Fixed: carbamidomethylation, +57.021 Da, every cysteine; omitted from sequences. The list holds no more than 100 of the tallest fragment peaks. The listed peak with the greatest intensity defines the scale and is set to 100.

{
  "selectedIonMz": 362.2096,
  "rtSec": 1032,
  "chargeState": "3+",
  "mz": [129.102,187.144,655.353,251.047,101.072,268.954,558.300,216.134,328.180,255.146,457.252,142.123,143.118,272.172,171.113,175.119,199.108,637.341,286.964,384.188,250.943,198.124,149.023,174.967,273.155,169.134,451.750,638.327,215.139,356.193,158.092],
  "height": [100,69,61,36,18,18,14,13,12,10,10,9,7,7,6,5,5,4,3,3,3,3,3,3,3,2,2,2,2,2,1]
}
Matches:
* TISKPTGQPR (99%)
Mods: none; Calculated mass: 1083.6037 Da; Mass error: +3.0 ppm; Matched intensity: 56%; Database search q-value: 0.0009; Neutral mass: 1083.607 Da
Fragment annotation: 101.072 Q immonium, 158.092 y(1)-NH3+, 171.113 int(PT-CO), 175.119 y(1)+, 187.144 a(2)+, 198.124 int(SK-H2O), 199.108 int(PT), 215.139 b(2)+, 216.134 int(SK), 255.146 y(2)-NH3+, 272.172 y(2)+, 328.180 y(6)++, 384.188 int(PTGQ), 457.252 y(4)+, 558.300 y(5)+, 637.341 y(6)-H2O+, 638.327 y(6)-NH3+, 655.353 y(6)+

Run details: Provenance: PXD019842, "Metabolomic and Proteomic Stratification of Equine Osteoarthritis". The sample under study is from Equus caballus. The sample: material: synovial fluid; extract: native (no depletion). The digesting enzyme was trypsin. The peptides were measured on Q Exactive.